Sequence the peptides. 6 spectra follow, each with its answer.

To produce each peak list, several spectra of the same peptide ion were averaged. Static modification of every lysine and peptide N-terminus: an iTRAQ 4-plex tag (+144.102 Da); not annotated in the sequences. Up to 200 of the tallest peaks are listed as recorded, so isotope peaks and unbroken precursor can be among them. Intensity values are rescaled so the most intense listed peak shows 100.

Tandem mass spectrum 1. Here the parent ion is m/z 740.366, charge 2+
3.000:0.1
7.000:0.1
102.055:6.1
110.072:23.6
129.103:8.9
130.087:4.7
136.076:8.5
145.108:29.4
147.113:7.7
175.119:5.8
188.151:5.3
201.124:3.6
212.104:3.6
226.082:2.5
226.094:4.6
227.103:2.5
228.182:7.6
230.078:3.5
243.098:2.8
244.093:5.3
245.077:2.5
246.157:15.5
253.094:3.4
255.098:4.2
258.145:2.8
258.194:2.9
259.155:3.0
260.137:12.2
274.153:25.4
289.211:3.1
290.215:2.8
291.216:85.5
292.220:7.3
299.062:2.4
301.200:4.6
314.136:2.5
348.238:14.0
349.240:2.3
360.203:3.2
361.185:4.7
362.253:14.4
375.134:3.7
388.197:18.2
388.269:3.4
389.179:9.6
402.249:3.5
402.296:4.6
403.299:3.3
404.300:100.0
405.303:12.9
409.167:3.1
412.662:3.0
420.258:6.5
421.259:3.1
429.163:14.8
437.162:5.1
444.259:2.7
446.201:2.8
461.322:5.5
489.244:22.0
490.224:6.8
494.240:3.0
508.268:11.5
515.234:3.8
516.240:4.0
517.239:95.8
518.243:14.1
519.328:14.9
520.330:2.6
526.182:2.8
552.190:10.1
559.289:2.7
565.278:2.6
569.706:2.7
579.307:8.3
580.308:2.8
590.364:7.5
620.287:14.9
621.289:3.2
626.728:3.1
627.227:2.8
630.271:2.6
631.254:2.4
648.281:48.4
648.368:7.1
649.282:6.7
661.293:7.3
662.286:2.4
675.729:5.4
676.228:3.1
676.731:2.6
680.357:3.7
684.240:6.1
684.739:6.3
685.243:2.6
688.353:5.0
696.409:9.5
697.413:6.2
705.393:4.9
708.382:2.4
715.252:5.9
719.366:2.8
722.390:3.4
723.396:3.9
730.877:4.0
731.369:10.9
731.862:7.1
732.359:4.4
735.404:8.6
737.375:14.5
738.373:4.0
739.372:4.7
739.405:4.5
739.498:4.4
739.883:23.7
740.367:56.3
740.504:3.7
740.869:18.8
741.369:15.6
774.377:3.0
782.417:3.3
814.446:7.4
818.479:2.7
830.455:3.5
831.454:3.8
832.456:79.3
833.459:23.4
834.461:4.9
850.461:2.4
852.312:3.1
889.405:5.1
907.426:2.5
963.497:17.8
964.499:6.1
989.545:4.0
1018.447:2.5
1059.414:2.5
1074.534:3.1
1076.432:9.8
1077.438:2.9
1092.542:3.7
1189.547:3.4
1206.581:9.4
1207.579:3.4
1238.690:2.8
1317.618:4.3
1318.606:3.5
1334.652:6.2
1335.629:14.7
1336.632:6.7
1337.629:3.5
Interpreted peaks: y1 at 291.216, y2 at 404.300, y3 at 519.328, y4 at 648.368, y5 at 735.404, y6 at 832.456, y7 at 963.497, y8 at 1092.542, y9 at 1206.581, b1 at 274.153, b2 at 388.197, b3 at 517.239, b4 at 648.281, b8 at 1076.432, y6-18 at 814.446, y8-18 at 1074.534, b4-18 at 630.271, b4-17 at 631.254, b8-17 at 1059.414, a1 at 246.157, a2 at 360.203, a3 at 489.244, a4 at 620.287, precursor-18^2 at 731.369, precursor-17^2 at 731.862, precursor^2 at 740.367, int(NE-18) at 226.082, int(NE) at 244.093, int(ED) at 245.077, int(PSE) at 314.136, int(NEM) at 375.134, int(PSED) at 429.163, immonium E at 102.055, cleaved tag at 145.108, y1 isotope at 292.220, y2 isotope at 405.303, b3 isotope at 518.243, y3 isotope at 520.330, a4 isotope at 621.289, b4 isotope at 649.282, precursor-17^2 isotope at 732.359, precursor^2 isotope at 740.869, precursor^2 2nd isotope at 741.369, y6 isotope at 833.459, y6 2nd isotope at 834.461, y7 isotope at 964.499, b8 isotope at 1077.438, y9 isotope at 1207.579
Sequence: ENEMPSEDLK
Probability correct: 99%
Intensity explained: 62%

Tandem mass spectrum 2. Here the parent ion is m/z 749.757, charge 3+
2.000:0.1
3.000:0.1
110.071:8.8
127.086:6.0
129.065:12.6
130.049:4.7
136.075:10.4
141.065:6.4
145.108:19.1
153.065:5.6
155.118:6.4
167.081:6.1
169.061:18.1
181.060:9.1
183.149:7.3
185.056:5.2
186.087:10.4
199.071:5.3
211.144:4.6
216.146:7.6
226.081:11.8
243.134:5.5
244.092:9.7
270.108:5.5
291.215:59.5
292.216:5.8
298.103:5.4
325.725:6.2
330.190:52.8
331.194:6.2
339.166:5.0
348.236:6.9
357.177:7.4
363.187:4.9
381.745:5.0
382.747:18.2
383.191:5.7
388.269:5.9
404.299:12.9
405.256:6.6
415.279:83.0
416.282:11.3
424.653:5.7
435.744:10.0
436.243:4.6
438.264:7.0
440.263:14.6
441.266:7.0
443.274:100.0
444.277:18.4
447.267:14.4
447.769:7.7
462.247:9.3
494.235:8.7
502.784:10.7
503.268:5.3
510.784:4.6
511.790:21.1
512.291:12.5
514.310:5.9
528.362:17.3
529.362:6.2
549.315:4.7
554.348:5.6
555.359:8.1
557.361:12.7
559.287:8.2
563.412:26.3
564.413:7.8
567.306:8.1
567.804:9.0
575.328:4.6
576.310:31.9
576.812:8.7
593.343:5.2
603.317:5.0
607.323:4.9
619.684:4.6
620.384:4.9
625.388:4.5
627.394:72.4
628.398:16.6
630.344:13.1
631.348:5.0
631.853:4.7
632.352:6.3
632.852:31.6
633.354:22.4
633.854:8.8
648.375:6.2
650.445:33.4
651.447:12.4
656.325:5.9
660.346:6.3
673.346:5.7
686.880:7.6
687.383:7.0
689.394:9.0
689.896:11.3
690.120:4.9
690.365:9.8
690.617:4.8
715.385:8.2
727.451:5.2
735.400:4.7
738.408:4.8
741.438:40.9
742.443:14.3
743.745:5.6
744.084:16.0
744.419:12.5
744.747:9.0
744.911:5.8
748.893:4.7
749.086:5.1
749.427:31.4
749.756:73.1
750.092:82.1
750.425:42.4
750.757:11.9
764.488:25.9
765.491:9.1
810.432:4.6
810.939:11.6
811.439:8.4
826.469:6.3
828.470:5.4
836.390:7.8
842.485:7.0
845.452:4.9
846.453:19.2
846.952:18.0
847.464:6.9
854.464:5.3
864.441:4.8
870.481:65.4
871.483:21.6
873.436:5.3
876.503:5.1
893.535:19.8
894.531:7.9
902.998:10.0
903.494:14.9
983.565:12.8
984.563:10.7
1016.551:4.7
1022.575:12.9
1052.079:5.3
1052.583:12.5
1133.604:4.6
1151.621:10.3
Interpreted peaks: y1 at 291.215, y2 at 563.412, y3 at 650.445, y3^2 at 325.725, y4 at 764.488, y4^2 at 382.747, y5 at 893.535, y5^2 at 447.267, y6 at 1022.575, y6^2 at 511.790, y7 at 1151.621, y7^2 at 576.310, y8^2 at 632.852, y9^2 at 689.394, y11^2 at 810.939, y12^2 at 846.453, y13^2 at 902.998, b1 at 216.146, b2 at 330.190, b3 at 443.274, b5 at 627.394, b6 at 741.438, b7 at 870.481, b8 at 983.565, y5-17 at 876.503, y5-18^2 at 438.264, y6-18^2 at 502.784, y7-18 at 1133.604, y7-18^2 at 567.306, y10-18^2 at 744.911, a3 at 415.279, a7 at 842.485, precursor-17^3 at 744.084, precursor^3 at 749.756, int(AN) at 186.087, int(NE-18) at 226.081, int(EI) at 243.134, int(NE) at 244.092, int(NEI-18) at 339.166, int(NEI) at 357.177, int(ENSK) at 603.317, cleaved tag at 145.108, y1 isotope at 292.216, b2 isotope at 331.194, a3 isotope at 416.282, b3 isotope at 444.277, y5^2 isotope at 447.769, y6^2 isotope at 512.291, y2 isotope at 564.413, y7-18^2 isotope at 567.804, y7^2 isotope at 576.812, b5 isotope at 628.398, y8^2 isotope at 633.354, y8^2 2nd isotope at 633.854, y3 isotope at 651.447, y9^2 isotope at 689.896, b6 isotope at 742.443, precursor-17^3 isotope at 744.419, precursor-17^3 2nd isotope at 744.747, precursor^3 isotope at 750.092, precursor^3 2nd isotope at 750.425, precursor^3 3rd isotope at 750.757, y4 isotope at 765.491, y11^2 isotope at 811.439, y12^2 isotope at 846.952, y12^2 2nd isotope at 847.464, b7 isotope at 871.483, y5 isotope at 894.531, y13^2 isotope at 903.494, b8 isotope at 984.563
Sequence: ANLLANEIIEEENSKK
Probability correct: 99%
Intensity explained: 72%

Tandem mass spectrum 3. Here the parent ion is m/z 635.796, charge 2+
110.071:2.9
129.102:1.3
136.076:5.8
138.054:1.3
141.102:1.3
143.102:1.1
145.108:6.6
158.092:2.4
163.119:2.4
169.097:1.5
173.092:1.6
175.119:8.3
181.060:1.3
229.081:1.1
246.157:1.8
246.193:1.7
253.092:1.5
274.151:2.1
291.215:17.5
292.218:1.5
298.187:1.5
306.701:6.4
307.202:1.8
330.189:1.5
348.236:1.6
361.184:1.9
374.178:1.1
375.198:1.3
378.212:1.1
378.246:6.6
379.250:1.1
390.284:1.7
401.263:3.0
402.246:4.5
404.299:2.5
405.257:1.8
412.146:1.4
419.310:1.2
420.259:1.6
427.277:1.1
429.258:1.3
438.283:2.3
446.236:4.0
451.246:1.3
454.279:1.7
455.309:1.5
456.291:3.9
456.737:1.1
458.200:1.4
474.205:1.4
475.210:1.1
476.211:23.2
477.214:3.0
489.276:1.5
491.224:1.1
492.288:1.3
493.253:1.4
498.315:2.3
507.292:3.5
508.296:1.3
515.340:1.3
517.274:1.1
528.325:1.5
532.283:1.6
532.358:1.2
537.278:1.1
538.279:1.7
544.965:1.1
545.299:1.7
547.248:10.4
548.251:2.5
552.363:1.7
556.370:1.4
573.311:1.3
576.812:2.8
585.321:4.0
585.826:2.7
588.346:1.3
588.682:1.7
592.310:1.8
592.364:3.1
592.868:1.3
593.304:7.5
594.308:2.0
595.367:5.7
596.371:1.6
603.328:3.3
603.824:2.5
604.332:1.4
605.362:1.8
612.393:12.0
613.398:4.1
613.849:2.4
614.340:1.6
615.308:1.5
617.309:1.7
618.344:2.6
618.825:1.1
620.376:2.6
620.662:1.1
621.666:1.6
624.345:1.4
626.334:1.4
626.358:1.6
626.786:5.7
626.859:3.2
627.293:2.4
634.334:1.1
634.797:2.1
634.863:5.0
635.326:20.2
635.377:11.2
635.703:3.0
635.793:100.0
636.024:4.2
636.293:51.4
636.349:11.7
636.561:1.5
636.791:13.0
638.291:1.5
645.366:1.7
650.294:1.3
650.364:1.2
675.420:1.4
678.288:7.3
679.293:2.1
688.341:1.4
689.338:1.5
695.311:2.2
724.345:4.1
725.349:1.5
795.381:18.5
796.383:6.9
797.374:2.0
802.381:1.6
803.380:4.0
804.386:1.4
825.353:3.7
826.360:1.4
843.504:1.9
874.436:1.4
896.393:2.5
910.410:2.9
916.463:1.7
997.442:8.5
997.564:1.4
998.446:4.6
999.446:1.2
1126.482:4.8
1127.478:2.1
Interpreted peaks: y1 at 175.119, y3 at 375.198, y4 at 446.236, y5 at 593.304, y6 at 724.345, y7 at 795.381, y8 at 910.410, y9 at 997.442, b1 at 274.151, b2 at 361.184, b3 at 476.211, b4 at 547.248, b5 at 678.288, b6 at 825.353, b7 at 896.393, y1-17 at 158.092, b3-18 at 458.200, a1 at 246.157, a5 at 650.294, precursor-18^2 at 626.786, precursor^2 at 635.793, cleaved tag at 145.108, b3 isotope at 477.214, b4 isotope at 548.251, y5 isotope at 594.308, precursor-18^2 isotope at 627.293, precursor^2 isotope at 636.293, precursor^2 2nd isotope at 636.791, b5 isotope at 679.293, y6 isotope at 725.349, y7 isotope at 796.383, y7 2nd isotope at 797.374, b6 isotope at 826.360, y9 isotope at 998.446, y9 2nd isotope at 999.446
Sequence: ESDAMFAAER
Probability correct: 99%
Intensity explained: 52%

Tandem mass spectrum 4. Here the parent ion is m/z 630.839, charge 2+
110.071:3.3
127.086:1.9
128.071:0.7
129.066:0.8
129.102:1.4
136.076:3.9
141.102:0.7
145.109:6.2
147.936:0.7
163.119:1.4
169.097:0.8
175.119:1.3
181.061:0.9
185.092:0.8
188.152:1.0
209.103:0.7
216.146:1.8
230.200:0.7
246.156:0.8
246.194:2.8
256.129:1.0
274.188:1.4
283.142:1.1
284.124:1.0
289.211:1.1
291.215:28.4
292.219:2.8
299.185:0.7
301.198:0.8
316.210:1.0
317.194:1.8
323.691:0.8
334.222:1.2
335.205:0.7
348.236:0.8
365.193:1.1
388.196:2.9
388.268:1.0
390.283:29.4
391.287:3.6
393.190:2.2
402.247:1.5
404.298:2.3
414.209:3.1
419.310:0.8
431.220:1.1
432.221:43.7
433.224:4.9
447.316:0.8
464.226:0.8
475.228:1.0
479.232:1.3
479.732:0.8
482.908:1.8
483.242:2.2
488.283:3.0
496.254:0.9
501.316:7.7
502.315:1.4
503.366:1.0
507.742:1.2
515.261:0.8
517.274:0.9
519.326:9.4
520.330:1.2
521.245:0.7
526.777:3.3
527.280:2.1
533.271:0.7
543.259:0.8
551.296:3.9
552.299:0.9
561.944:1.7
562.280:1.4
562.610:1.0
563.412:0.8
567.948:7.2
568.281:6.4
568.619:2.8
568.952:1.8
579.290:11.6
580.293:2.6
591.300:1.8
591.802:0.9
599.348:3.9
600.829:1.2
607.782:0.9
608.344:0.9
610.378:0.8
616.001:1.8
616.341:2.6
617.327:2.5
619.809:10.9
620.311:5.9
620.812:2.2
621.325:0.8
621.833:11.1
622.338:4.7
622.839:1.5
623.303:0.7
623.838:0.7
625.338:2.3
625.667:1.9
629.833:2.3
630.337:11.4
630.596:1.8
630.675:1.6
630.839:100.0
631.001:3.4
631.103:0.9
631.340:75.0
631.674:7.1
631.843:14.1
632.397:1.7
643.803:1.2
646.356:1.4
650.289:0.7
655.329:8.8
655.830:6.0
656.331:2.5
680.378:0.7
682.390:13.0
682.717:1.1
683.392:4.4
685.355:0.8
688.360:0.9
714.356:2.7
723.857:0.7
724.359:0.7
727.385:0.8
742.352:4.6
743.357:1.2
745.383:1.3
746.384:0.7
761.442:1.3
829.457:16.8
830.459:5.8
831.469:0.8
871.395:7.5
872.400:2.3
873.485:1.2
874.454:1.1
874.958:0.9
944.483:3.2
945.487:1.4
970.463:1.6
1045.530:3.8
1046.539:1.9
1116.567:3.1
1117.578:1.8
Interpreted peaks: y1 at 291.215, y2 at 390.283, y3 at 519.326, y4 at 682.390, y5 at 829.457, y6 at 944.483, y7 at 1045.530, b1 at 216.146, b2 at 317.194, b3 at 432.221, b4 at 579.290, b5 at 742.352, b6 at 871.395, b7 at 970.463, y1-17 at 274.188, y3-18 at 501.316, b2-18 at 299.185, b3-18 at 414.209, a1 at 188.152, a4 at 551.296, a5 at 714.356, precursor-18^2 at 621.833, precursor^2 at 630.839, immonium Y at 136.076, cleaved tag at 145.109, y1 isotope at 292.219, y2 isotope at 391.287, b3 isotope at 433.224, y3-18 isotope at 502.315, y3 isotope at 520.330, a4 isotope at 552.299, b4 isotope at 580.293, precursor-18^2 isotope at 622.338, precursor-18^2 2nd isotope at 622.839, precursor^2 isotope at 631.340, precursor^2 2nd isotope at 631.843, y4 isotope at 683.392, b5 isotope at 743.357, y5 isotope at 830.459, y5 2nd isotope at 831.469, b6 isotope at 872.400, y6 isotope at 945.487, y7 isotope at 1046.539
Sequence: ATDFYEVK
Probability correct: 99%
Intensity explained: 69%

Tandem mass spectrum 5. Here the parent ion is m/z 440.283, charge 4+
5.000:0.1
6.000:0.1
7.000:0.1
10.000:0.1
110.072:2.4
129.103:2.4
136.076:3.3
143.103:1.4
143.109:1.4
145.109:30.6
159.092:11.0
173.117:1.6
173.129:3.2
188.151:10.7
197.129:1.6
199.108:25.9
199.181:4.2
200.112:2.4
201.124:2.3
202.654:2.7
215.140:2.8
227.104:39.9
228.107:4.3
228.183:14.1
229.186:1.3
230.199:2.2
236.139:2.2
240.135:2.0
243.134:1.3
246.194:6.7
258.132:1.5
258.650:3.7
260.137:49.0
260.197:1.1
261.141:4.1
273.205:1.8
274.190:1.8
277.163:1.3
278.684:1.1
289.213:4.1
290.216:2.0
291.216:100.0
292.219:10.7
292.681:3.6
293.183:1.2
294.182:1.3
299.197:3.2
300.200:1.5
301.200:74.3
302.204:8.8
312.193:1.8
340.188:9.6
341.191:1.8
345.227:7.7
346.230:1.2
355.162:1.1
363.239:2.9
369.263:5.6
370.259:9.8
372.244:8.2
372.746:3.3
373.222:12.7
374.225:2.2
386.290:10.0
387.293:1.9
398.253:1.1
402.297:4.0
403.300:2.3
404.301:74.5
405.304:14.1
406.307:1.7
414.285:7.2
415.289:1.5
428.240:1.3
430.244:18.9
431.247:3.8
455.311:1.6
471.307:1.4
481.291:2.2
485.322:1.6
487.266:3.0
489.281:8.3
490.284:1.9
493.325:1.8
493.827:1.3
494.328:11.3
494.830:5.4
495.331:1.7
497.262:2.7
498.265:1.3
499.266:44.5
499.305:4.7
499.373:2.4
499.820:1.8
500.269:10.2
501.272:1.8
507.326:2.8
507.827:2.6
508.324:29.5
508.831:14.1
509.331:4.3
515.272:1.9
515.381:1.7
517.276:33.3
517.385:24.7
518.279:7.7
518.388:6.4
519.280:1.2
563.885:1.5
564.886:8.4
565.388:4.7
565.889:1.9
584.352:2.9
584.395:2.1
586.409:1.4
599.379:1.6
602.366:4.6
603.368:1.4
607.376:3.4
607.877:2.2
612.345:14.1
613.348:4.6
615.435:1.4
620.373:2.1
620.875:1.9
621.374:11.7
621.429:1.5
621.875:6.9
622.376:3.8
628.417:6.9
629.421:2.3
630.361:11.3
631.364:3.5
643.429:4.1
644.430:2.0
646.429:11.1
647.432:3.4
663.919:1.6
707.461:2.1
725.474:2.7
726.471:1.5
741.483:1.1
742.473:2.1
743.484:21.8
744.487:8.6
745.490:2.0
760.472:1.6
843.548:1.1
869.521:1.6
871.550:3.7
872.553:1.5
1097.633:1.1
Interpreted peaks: y1 at 291.216, y2 at 404.301, y2^2 at 202.654, y3 at 517.385, y4 at 646.429, y5 at 743.484, y5^2 at 372.244, y7^2 at 564.886, y8^2 at 621.429, b1 at 260.137, b2 at 373.222, b3 at 430.244, b4 at 517.276, b5 at 630.361, b7^2 at 508.324, b9^2 at 621.374, y1-18 at 273.205, y1-17 at 274.190, y2-18 at 386.290, y3-18 at 499.373, y4-18 at 628.417, y5-18 at 725.474, y5-18^2 at 363.239, y11-17^2 at 741.483, b4-18 at 499.266, b5-18 at 612.345, a2 at 345.227, a4 at 489.281, a5 at 602.366, int(SL-28) at 173.129, int(PE-28) at 199.108, int(SL) at 201.124, int(EI-28) at 215.140, int(PE) at 227.104, int(EI) at 243.134, int(PEI) at 340.188, int(KP) at 370.259, int(KPE-18) at 481.291, int(KPE) at 499.305, int(SLLK) at 586.409, cleaved tag at 145.109, int(PE-28) isotope at 200.112, int(PE) isotope at 228.107, b1 isotope at 261.141, y1 isotope at 292.219, int(PEI) isotope at 341.191, a2 isotope at 346.230, y5^2 isotope at 372.746, b2 isotope at 374.225, y2-18 isotope at 387.293, y2 isotope at 405.304, y2 2nd isotope at 406.307, b3 isotope at 431.247, a4 isotope at 490.284, b7^2 isotope at 508.831, b7^2 2nd isotope at 509.331, b4 isotope at 518.279, y3 isotope at 518.388, b4 2nd isotope at 519.280, y7^2 isotope at 565.388, y7^2 2nd isotope at 565.889, a5 isotope at 603.368, b5-18 isotope at 613.348, b9^2 isotope at 621.875, b9^2 2nd isotope at 622.376, y4-18 isotope at 629.421, b5 isotope at 631.364, y4 isotope at 647.432, y5-18 isotope at 726.471, y5 isotope at 744.487, y5 2nd isotope at 745.490
Sequence: DIGSLLKPEILK
Probability correct: 99%
Intensity explained: 72%

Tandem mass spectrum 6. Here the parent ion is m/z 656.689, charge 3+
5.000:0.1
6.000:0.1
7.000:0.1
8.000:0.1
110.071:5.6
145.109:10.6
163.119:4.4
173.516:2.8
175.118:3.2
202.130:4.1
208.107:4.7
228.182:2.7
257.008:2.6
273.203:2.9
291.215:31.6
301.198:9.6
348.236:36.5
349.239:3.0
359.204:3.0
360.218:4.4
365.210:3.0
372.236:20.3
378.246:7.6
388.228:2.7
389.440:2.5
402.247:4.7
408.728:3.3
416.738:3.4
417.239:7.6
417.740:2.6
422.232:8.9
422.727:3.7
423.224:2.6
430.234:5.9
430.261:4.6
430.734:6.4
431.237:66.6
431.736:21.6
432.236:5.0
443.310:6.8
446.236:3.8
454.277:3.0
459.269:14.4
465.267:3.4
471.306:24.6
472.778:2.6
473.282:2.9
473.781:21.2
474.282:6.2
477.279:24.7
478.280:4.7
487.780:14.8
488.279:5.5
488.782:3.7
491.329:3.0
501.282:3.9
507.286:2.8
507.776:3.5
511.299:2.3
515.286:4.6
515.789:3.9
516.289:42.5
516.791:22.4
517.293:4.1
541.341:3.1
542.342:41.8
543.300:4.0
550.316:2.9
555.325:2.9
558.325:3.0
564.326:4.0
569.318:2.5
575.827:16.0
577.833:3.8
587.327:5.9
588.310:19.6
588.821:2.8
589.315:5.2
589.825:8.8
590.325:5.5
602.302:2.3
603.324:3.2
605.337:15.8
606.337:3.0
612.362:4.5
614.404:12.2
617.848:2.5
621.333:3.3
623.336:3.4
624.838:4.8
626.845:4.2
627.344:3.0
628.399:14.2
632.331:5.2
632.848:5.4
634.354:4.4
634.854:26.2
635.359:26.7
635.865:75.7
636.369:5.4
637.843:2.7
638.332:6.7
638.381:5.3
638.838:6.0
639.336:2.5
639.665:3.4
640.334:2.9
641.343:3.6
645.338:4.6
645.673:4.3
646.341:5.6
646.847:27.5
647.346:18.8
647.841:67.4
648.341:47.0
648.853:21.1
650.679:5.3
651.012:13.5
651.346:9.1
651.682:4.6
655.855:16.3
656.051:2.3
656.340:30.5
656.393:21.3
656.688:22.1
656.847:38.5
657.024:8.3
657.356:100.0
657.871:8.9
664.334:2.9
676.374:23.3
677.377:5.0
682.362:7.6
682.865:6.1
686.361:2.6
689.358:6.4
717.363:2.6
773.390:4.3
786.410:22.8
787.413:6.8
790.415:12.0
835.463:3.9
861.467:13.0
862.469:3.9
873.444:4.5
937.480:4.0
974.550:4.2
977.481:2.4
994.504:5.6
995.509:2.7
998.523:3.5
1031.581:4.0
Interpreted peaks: y1 at 291.215, y2 at 348.236, y3 at 477.279, y4 at 605.337, y5 at 676.374, y6 at 790.415, y7 at 937.480, y8 at 994.504, b5 at 861.467, b5^2 at 431.237, b6 at 974.550, b6^2 at 487.780, b7 at 1031.581, b7^2 at 516.289, b8^2 at 589.825, b9^2 at 646.847, b10^2 at 682.362, y1-18 at 273.203, y3-18 at 459.269, y4-18 at 587.327, y4-17 at 588.310, y6-17 at 773.390, y8-17 at 977.481, b4-18^2 at 365.210, b5-18^2 at 422.232, b5-17^2 at 422.727, b7-18^2 at 507.286, b7-17^2 at 507.776, b9-18^2 at 637.843, b9-17^2 at 638.332, precursor-18^3 at 650.679, precursor-17^3 at 651.012, precursor^3 at 656.688, int(KNS) at 474.282, cleaved tag at 145.109, y2 isotope at 349.239, b5-17^2 isotope at 423.224, b5^2 isotope at 431.736, b5^2 2nd isotope at 432.236, y3 isotope at 478.280, b6^2 isotope at 488.279, b6^2 2nd isotope at 488.782, b7^2 isotope at 516.791, b7^2 2nd isotope at 517.293, y4-17 isotope at 589.315, b8^2 isotope at 590.325, y4 isotope at 606.337, b9-17^2 isotope at 638.838, b9-17^2 2nd isotope at 639.336, b9^2 isotope at 647.346, precursor-17^3 isotope at 651.346, precursor-17^3 2nd isotope at 651.682, precursor^3 isotope at 657.024, y5 isotope at 677.377, b10^2 isotope at 682.865, b5 isotope at 862.469, y8 isotope at 995.509
Sequence: EKNSNIGFNAQEGK
Probability correct: 99%
Intensity explained: 40%

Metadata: The sample was obtained from Plasmodium falciparum. Fragmentation mode: HCD.